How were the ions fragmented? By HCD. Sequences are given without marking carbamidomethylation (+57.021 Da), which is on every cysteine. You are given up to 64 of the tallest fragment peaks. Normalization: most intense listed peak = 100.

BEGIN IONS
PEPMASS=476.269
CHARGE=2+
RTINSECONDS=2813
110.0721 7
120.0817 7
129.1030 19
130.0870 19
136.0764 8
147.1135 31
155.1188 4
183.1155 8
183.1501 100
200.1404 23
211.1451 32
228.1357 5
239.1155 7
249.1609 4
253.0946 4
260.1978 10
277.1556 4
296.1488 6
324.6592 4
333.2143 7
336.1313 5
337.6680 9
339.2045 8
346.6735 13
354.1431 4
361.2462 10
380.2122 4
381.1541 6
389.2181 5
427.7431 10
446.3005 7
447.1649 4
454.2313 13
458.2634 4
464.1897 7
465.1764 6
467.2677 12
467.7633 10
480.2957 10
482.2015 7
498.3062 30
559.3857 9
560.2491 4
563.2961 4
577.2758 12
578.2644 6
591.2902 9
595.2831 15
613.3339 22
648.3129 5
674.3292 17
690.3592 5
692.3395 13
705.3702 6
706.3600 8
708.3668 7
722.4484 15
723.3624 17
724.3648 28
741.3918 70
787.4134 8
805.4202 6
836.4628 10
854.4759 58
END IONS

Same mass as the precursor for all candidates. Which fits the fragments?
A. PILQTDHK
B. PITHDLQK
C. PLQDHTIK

It's C: PLQDHTIK.

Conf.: firm
Annotation:
147.1135 → y1 +K
260.1978 → y2 +I
361.2462 → y3 +T
498.3062 → y4 +H
613.3339 → y5 +D
741.3918 → y6 +Q
854.4759 → y7 +L
427.7431 → y7++
211.1451 → b2 +PL
339.2045 → b3 +Q
454.2313 → b4 +D
591.2902 → b5 +H
296.1488 → b5++
692.3395 → b6 +T
346.6735 → b6++
805.4202 → b7 +I
129.1030 → y1-H2O
130.0870 → y1-NH3
480.2957 → y4-H2O
724.3648 → y6-NH3
836.4628 → y7-H2O
674.3292 → b6-H2O
337.6680 → b6-H2O++
787.4134 → b7-H2O
183.1501 → a2
563.2961 → a5
467.2677 → parent-H2O++
239.1155 → internal HT
253.0946 → internal DH
336.1313 → internal DHT-H2O
354.1431 → internal DHT
381.1541 → internal QDH
482.2015 → internal QDHT
110.0721 → imm(H)